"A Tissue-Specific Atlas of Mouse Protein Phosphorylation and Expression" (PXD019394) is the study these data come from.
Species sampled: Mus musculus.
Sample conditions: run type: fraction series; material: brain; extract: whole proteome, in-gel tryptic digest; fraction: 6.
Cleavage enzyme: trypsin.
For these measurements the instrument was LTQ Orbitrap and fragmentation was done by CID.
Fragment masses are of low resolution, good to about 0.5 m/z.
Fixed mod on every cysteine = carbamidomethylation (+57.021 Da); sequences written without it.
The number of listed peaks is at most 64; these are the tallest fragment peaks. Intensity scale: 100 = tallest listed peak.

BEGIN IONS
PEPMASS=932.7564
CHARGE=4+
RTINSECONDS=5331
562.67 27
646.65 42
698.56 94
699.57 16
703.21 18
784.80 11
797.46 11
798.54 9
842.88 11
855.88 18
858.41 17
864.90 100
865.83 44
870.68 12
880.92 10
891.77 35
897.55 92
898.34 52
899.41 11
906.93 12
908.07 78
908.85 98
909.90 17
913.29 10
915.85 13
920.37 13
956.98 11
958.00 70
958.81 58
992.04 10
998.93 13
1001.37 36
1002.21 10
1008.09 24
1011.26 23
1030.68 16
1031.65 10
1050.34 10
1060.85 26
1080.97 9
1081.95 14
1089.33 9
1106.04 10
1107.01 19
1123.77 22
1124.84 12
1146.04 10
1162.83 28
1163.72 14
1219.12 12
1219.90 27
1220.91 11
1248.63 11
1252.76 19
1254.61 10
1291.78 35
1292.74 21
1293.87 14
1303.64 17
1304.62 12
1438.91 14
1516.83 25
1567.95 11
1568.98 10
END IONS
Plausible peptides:
  LVLPELNSSGELWEFQASPLLLPAPTQVPQLQGR [probable]
Molecular formula: C171H271N43O50; Intensity explained: 40%; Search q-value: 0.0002
Explained peaks:
mz,ion
698.56,y6
797.46,y7
1123.77,y10
562.67,y10²⁺
1291.78,y12
646.65,y12²⁺
703.21,y13²⁺
864.90,y16²⁺
908.07,y17²⁺
1146.04,y21²⁺
1252.76,b12
1438.91,b13
1567.95,b14
1001.37,b18²⁺
1162.83,b21²⁺
1219.12,b22²⁺
1303.64,b24²⁺
699.57,y6 M+1
1124.84,y10 M+1
1292.74,y12 M+1
1568.98,b14 M+1